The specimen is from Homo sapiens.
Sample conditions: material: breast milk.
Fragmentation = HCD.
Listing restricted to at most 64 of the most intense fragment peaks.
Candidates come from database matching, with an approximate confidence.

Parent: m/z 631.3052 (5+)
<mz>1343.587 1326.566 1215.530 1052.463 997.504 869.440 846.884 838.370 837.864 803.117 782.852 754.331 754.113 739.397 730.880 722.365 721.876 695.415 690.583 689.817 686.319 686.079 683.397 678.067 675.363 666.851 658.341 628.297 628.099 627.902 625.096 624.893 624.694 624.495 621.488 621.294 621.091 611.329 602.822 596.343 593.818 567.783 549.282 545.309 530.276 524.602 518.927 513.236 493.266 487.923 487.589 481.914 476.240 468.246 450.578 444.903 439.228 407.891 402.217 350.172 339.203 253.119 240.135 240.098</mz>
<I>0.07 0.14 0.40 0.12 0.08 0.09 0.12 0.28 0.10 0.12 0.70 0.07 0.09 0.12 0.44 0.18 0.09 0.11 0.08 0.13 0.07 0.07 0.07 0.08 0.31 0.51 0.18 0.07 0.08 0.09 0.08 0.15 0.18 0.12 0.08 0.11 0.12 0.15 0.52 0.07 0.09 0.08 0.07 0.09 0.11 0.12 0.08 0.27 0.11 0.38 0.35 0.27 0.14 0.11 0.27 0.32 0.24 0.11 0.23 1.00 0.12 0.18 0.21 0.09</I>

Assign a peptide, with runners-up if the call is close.
1) (-17.03)-QKVEKVKHEDQQQGEDEHQDKIYPSF | 0.99

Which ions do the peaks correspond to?
240.135,b2
253.119,y2
339.203,b3
350.172,y3
402.217,b10 3+
444.903,b11 3+
468.246,b4
487.589,b12 3+
487.923,b12 3+ 13C
513.236,y4
530.276,b13 3+
545.309,b9 2+
549.282,b14 3+
567.783,y9 2+
593.818,b10-H2O 2+
596.343,b5
602.822,b10 2+
627.902,prec-NH3 5+
628.099,prec-NH3 5+ 13C
628.297,prec-NH3 5+ 13C2
658.341,b11-NH3 2+
666.851,b11 2+
689.817,y11 2+
695.415,b6
721.876,b12-H2O 2+
722.365,b12-NH3 2+
730.880,b12 2+
782.852,y13 2+
838.370,y14-NH3 2+
846.884,y14 2+
869.440,y7
997.504,y8

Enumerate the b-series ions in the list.
b2, b3, b4, b5, b6, b9, b10, b11, b12, b13 and b14.

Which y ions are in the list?
y2, y3, y4, y7, y8, y9, y11, y13 and y14.

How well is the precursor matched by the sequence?
Error in ppm: +1.6 (calculated m/z 631.3042).